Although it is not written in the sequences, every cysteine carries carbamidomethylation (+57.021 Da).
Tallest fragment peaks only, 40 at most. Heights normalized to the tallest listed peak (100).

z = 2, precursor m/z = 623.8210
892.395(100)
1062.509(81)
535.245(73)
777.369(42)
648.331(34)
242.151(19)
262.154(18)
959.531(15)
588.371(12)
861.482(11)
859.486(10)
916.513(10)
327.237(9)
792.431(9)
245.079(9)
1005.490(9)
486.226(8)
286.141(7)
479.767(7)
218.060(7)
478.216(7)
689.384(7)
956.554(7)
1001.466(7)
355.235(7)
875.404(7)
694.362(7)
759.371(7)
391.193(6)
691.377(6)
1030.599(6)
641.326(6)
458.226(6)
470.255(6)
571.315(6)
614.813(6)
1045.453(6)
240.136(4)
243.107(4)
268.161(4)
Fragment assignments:
262.154	y2 +SR
391.193	y3 +E
535.245	y5 +GS
648.331	y6 +L
777.369	y7 +E
892.395	y8 +D
1005.490	y9 +I
1062.509	y10 +G
242.151	b3 +ALG
355.235	b4 +I
470.255	b5 +D
759.371	y7-H2O
327.237	a4
614.813	p-H2O 2+
245.079	int(DE)
286.141	int(GID)
Putative peptide: ALGIDELGSESR
Reliability: 99%
Calculated mass: 1245.6201 Da
Precursor mass error: +5.9 ppm
Backbone bonds with an ion: 8 of 11
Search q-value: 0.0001
Taxon: Oncorhynchus mykiss
Precursor neutral mass: 1245.627 Da
Order not shown by the fragments: A1-L2, G8-S9, S11-R12

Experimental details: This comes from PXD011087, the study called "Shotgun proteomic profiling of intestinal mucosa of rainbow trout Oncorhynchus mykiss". Sample source (organism): Oncorhynchus mykiss. Recorded for this sample: material: posterior intestinal mucosa; treatment: mock exposure (sterile tryptic soya broth); time: 3 days post exposure; extract: FASP tryptic digest. The proteins were cleaved with trypsin. The data come from TripleTOF 5600.